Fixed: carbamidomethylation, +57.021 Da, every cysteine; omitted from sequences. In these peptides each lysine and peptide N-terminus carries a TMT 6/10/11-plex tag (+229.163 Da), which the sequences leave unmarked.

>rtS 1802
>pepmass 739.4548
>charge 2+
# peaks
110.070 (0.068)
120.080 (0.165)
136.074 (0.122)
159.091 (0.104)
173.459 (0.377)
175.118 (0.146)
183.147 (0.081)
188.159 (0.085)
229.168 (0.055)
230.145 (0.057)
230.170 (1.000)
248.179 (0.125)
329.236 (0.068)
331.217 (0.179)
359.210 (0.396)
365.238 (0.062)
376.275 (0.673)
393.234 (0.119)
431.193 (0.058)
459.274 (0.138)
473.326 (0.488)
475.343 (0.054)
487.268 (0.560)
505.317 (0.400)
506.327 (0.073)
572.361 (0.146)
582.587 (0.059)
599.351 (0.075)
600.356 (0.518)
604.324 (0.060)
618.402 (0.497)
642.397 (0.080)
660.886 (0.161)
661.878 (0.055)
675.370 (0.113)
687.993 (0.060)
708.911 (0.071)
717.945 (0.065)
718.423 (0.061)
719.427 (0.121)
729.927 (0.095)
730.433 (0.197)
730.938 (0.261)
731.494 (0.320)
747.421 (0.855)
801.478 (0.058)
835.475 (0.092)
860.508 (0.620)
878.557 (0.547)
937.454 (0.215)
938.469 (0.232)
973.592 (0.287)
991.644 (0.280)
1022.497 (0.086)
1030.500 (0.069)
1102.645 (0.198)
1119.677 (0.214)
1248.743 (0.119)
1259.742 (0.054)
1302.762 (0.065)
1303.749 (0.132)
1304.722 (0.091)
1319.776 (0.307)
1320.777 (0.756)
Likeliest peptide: EQLFIIEK
Confidence: confident
Also possible: -
Modifications: only the fixed ones; Monoisotopic mass: 1476.8958 Da; Bond coverage: 7 of 7; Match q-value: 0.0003; Stretches of unproven order: none
Peak labels: 376.28 -> y1+, 505.32 -> y2+, 618.40 -> y3+, 731.49 -> y4+, 878.56 -> y5+, 991.64 -> y6+, 1119.68 -> y7+, 359.21 -> b1+, 487.27 -> b2+, 600.36 -> b3+, 747.42 -> b4+, 860.51 -> b5+, 973.59 -> b6+, 1102.65 -> b7+, 331.22 -> a1+, 459.27 -> a2+, 572.36 -> a3+, 719.43 -> a4+, 730.94 -> p-NH3++, 120.08 -> Imm-F, 230.17 -> tag ion

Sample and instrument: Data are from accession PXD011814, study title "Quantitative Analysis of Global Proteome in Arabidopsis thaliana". Taxonomy: Arabidopsis thaliana. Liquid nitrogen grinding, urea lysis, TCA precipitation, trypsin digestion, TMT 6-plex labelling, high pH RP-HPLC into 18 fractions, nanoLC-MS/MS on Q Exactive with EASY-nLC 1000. Sample details: material: seedling. The digesting enzyme was trypsin. The peptide ions were fragmented by HCD; the mass spectrometer was Q Exactive.